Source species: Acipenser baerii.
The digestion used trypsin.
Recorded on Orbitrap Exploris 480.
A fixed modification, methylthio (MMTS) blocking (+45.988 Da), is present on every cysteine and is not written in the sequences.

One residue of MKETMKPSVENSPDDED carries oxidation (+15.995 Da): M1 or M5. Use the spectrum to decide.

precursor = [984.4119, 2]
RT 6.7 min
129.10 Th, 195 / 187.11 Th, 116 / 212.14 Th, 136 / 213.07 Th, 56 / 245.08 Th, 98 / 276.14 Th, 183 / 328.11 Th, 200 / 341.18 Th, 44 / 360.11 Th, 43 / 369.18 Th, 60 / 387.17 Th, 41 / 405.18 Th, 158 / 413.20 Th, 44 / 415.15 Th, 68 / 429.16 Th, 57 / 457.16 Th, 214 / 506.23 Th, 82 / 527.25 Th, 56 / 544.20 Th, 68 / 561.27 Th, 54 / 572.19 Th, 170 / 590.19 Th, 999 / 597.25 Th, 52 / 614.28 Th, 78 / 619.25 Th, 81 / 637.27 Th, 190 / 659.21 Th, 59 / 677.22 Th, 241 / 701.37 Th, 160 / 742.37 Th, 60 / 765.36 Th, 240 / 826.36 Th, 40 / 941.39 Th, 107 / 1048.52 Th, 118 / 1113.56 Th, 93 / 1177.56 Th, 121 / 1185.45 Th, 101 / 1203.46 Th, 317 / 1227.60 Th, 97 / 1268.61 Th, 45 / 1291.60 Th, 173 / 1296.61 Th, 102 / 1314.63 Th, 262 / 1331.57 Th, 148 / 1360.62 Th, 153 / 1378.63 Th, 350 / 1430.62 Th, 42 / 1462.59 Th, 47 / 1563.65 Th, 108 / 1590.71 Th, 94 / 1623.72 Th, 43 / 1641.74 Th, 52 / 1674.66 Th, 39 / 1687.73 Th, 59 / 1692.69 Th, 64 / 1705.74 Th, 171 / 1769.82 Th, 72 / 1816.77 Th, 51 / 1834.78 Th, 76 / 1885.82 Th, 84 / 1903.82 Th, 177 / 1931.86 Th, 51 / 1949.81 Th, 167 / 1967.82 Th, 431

Putting the modification on M1 matches b2 at 276.14, b3 at 405.18 and y14 at 1563.65; putting it on M5 does not. With the modification at M1, the peptide reads M[+15.9949]KETMKPSVENSPDDED.

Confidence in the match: 99%
Explained peaks:
187.11,int(SV)
245.08,y2-H2O
276.14,b2
328.11,int(PDD)
341.18,b3-CH4SO
360.11,y3-H2O
387.17,b3-H2O
405.18,b3
413.20,int(PSVE)
457.16,int(PDDE)
506.23,b4
527.25,int(PSVEN)
590.19,y5
614.28,int(PSVENS)
619.25,b5-H2O
637.27,b5
659.21,y6-H2O
677.22,y6
701.37,b6-CH4SO
765.36,b6
1048.52,b9
1113.56,b10-CH4SO
1177.56,b10
1185.45,y11-H2O
1203.46,y11
1227.60,b11-CH4SO
1291.60,b11
1314.63,b12-CH4SO
1360.62,b12-H2O
1378.63,b12
1462.59,y13
1563.65,y14
1590.71,b14
1641.74,b15-CH4SO
1687.73,b15-H2O
1692.69,y15
1705.74,b15
1816.77,b16-H2O
1834.78,b16
1967.82,precursor